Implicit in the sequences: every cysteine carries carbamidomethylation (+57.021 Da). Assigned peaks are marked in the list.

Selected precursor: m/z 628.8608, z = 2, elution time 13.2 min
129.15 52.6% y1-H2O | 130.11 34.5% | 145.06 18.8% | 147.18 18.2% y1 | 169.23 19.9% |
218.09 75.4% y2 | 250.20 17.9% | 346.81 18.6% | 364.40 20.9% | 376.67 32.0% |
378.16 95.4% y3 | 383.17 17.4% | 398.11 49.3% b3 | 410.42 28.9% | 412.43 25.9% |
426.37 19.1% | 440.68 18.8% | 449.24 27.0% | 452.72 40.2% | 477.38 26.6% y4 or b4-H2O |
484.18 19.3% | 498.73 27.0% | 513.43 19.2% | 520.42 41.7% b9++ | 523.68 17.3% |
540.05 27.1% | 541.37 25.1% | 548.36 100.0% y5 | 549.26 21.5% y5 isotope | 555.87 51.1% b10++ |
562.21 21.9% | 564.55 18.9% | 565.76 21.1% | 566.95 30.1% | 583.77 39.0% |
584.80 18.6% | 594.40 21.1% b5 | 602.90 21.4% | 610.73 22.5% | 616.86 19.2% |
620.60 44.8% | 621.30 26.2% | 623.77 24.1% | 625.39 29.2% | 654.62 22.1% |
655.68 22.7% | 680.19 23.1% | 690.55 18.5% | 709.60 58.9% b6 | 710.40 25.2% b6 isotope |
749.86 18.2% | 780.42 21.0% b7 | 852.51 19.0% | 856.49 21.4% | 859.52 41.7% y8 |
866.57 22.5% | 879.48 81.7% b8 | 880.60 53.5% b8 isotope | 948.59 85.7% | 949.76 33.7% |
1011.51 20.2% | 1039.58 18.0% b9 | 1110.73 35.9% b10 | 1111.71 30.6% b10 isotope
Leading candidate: LKRPVDAVCAK, 99%
Mods: only the fixed ones; Formula: C54H97N17O15S; Mass error: -0.0 ppm; Intensity explained: 45%; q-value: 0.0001; From protein: Uncharacterized protein (KEC54_02110, A0A2N9AZ19); Location: 32-42; Species: Methylorubrum extorquens; Order not shown by the fragments: L1-R3, P4-V5

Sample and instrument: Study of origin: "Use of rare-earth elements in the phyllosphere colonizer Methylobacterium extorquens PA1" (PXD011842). Biological source: Methylorubrum extorquens PA1. Conditions of this sample: strain: PA1; material: bacterial cells; setting: in planta (Arabidopsis thaliana phyllosphere). Enzyme used for proteolysis: trypsin. The peptide ions were fragmented by HCD; the mass spectrometer was Orbitrap Fusion. Fragments were measured at unit resolution, so match them within 0.5 m/z.